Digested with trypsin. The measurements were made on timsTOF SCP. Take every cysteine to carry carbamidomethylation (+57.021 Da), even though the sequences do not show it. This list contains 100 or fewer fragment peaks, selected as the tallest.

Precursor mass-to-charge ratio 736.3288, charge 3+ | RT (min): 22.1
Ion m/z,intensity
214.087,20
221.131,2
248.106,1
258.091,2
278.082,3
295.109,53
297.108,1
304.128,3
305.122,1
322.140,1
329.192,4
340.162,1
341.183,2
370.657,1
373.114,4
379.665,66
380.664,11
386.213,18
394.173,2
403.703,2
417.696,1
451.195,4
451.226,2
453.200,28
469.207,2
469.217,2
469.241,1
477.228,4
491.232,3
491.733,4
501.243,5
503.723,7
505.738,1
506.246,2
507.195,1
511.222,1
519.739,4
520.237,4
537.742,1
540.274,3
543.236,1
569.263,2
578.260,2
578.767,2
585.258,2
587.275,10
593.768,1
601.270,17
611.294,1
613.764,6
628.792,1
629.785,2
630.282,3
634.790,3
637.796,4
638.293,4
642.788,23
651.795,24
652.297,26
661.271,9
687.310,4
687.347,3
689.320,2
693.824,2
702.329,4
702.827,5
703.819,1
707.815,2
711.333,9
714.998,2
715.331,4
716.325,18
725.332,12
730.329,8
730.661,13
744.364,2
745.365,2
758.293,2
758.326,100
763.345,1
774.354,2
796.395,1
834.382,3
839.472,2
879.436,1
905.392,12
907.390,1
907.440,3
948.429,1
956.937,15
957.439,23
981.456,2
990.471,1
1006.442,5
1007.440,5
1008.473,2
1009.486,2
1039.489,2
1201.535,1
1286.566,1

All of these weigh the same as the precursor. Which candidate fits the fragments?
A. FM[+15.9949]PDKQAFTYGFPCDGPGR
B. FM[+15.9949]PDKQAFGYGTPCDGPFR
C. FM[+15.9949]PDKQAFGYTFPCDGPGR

FM[+15.9949]PDKQAFGYTFPCDGPGR, option C.

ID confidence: 99%
Annotated peaks: 329.192 y3 +PGR, 386.213 y4 +G, 501.243 y5 +D, 661.271 y6 +C, 758.326 y7 +P, 379.665 y7^2, 905.392 y8 +F, 453.200 y8^2, 1006.442 y9 +T, 503.723 y9^2, 585.258 y10^2 +Y, 613.764 y11^2 +G, 687.310 y12^2 +F, 956.937 y17^2, 638.293 y17^3, 295.109 b2 +FM[+15.9949], 507.195 b4 +PD, 763.345 b6 +KQ, 834.382 b7 +A, 417.696 b7^2, 981.456 b8 +F, 491.232 b8^2, 519.739 b9^2 +G, 1201.535 b10 +Y, 601.270 b10^2, 651.795 b11^2 +T, 725.332 b12^2 +F, 322.140 y6-H2O^2, 370.657 y7-H2O^2, 948.429 y17-NH3^2, 511.222 b9-NH3^2, 642.788 b11-H2O^2, 716.325 b12-H2O^2, 714.998 precursor-CH4SO^3, 730.329 precursor-H2O^3, 730.661 precursor-NH3^3, 258.091 int PC, 341.183 int PDK, 469.207 int FGYT, 469.241 int PDKQ, 540.274 int PDKQA, 687.347 int PDKQAF, 491.733 b8^2 iso1, 520.237 b9^2 iso1, 652.297 b11^2 iso1, 715.331 precursor-CH4SO^3 iso1, 957.439 y17^2 iso1, 1007.440 y9 iso1